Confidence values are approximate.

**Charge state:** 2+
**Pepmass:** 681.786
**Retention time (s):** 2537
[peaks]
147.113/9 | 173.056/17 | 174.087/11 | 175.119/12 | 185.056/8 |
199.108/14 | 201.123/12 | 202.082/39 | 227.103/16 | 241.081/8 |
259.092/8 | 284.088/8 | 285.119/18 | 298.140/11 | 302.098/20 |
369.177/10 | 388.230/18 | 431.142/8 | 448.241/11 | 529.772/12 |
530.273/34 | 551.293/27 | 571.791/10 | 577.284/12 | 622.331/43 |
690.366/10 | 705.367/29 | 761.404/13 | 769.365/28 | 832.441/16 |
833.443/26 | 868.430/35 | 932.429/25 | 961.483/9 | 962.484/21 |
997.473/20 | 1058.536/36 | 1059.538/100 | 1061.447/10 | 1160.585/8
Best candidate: DGEEYM[Oxidation]AYNVR, 99%
PTMs: oxidation on M6 | Monoisotopic mass: 1361.5558 Da | Matched intensity: 37% | Backbone bonds with an ion: 8 of 10 | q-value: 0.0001 | Organism: Entamoeba histolytica | Observed mass: 1361.557 Da | Residues whose order the peaks leave open: D1-G2, N9-V10
Marked peaks: 622.331: y5, 868.430: y7-CH4SO, 705.367: y6-CH4SO, 769.365: y6, 551.293: y4, 932.429: y7, 302.098: b3, 997.473: y8-CH4SO, 388.230: y3, 173.056: b2, 175.119: y1, 284.088: b3-H2O, 431.142: b4
Further peaks fit a co-eluting peptide: NSTPEAAIEATEK (2+), giving 147.113: y1, 202.082: b2, 448.241: y4, 577.284: y5, 690.366: y6, 761.404: y7, 832.441: y8, 961.483: y9, 1058.536: y10

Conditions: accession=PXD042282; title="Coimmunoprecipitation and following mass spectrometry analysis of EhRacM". organism=Entamoeba histolytica HM-1:IMSS. The sample: strain: HM-1:IMSS; material: trophozoites; genotype: HA-EhRacM overexpression; treatment: DSP crosslinking; medium: BIS medium; extract: anti-HA co-immunoprecipitation eluate. Proteins were digested with trypsin. Analysis was carried out on Orbitrap Fusion Lumos.